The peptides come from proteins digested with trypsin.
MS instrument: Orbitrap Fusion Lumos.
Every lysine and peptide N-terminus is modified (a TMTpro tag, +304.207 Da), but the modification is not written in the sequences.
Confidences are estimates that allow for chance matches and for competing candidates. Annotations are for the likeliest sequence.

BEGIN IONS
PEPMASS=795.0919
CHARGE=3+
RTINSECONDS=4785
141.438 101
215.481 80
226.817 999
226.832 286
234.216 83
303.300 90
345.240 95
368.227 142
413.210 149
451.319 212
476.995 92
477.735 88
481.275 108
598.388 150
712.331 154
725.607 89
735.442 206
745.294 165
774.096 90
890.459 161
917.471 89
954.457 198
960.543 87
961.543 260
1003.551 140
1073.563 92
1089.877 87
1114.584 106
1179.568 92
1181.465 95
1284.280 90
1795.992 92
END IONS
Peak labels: 451.319 is y1 +K, 598.388 is y2 +F, 735.442 is y3 +H, 368.227 is y3 2+, 961.543 is y5 +PE, 481.275 is y5 2+, 712.331 is b3 +EMM[Oxidation], 954.457 is b5 +LE, 890.459 is b5-CH4SO
Proposed sequence: EMM[Oxidation]LELINQPEHFK (low, 50%); else EM[Oxidation]MLELINQPEHFK (low, 40%)
The fragments leave the site open.